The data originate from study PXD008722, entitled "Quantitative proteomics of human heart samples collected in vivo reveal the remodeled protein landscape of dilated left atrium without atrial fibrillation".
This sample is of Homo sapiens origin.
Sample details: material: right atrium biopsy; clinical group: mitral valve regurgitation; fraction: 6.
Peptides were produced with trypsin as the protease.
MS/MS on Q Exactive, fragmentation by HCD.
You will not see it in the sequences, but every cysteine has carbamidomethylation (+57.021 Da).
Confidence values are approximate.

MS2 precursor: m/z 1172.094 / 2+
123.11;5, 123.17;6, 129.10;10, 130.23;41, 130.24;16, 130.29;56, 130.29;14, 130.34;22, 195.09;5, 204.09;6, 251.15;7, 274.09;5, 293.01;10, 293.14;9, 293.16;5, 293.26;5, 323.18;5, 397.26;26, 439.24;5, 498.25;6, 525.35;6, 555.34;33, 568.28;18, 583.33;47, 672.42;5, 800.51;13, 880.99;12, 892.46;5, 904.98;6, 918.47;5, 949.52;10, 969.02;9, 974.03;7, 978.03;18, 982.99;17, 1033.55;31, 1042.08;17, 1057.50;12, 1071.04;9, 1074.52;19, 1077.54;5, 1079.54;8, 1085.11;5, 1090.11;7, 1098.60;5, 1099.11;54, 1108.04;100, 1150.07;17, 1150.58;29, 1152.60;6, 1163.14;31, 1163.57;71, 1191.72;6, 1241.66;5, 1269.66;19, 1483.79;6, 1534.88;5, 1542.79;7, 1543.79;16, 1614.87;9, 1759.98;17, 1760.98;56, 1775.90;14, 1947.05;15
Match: GQPREPQVYTLPPSREEMTK
Chance of being right: 90%
PTMs: none; Explained intensity: 20%; Cleavages seen: 7 of 19; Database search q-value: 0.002
Fragment matches:
129.10,y1-H2O
439.24,b4
568.28,b5
892.46,b8
918.47,b16++
982.99,b17++
1057.50,y9-NH3
1071.04,y18-NH3++
1074.52,y9
1079.54,y18++
1163.57,p-NH3++
1241.66,a11
1269.66,b11
1775.90,y15